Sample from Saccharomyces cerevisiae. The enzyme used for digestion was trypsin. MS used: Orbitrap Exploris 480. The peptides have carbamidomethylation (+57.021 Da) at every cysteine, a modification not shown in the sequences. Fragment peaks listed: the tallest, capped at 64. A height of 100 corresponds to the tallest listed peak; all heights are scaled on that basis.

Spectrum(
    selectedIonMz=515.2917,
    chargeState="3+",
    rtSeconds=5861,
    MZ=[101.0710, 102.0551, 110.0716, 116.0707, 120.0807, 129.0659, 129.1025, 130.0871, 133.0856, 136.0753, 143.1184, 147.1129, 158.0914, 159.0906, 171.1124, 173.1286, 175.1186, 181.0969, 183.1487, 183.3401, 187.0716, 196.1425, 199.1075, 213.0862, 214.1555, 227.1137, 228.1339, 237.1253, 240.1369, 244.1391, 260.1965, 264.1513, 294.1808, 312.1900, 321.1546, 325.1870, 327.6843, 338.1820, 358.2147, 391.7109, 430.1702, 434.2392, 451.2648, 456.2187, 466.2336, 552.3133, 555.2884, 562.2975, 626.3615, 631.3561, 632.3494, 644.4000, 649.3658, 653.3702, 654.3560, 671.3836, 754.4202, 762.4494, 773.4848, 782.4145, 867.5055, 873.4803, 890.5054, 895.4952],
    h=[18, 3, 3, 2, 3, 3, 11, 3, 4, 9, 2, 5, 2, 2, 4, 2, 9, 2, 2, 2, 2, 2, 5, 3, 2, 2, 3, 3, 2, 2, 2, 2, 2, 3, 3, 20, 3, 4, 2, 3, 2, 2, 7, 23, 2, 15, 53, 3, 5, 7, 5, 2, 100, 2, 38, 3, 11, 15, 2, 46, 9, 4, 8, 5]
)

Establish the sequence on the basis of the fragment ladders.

The precursor at m/z 515.2917, charge 3+, has a neutral mass of 1542.853 Da.

The y ladder begins at 19.018 (water plus a proton) and is read from the C-terminus:
y1 175.1186: +156.1008 = R
y2 338.1820: +163.0634 = Y
y3 451.2648: +113.0828 = L/I
y4 552.3133: +101.0485 = T
y5 649.3658: +97.0525 = P
y6 762.4494: +113.0836 = L/I
y7 890.5054: +128.0560 = Q
From the final y ion to the whole peptide (MH+): 653.36 = a gap that this step does not resolve

Beginning at a proton (1.007), read the b ions from the N-terminus:
b2 244.1391: +243.1318 = a gap that could be D + K, or R + S
b4 456.2187: +212.0796 = a gap that could be D + P
b5 555.2884: +99.0697 = V
b6 654.3560: +99.0676 = V
b7 782.4145: +128.0585 = Q
b8 895.4952: +113.0807 = L/I

From these steps alone: (243.1318 Da)(212.0796 Da)VVQLPTLYR. Read L as L or I.

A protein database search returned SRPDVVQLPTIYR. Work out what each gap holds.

243.1318 = SR (calculated 243.133)
212.0796 = PD (calculated 212.080)
The peptide's calculated mass is 1542.852 Da.

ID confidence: secure
Interpreted peaks: y1 175.1186 | y2 338.1820 | y3 451.2648 | y4 552.3133 | y5 649.3658 | y5 2+ 325.1870 | y6 762.4494 | y7 890.5054 | b2 244.1391 | b4 456.2187 | b5 555.2884 | b6 654.3560 | b6 2+ 327.6843 | b7 782.4145 | b7 2+ 391.7109 | b8 895.4952 | y1-NH3 158.0914 | y2-NH3 321.1546 | y3-NH3 434.2392 | y5-H2O 631.3561 | y7-NH3 873.4803 | b2-NH3 227.1137 | a6 626.3615 | a7 754.4202 | a8 867.5055 | int PT-CO 171.1124 | int PT-H2O 181.0969 | int PT 199.1075 | int PD 213.0862 | int VQ 228.1339 | int LPT-H2O 294.1808 | int LPT 312.1900 | Imm-Q 101.0710 | Imm-Y 136.0753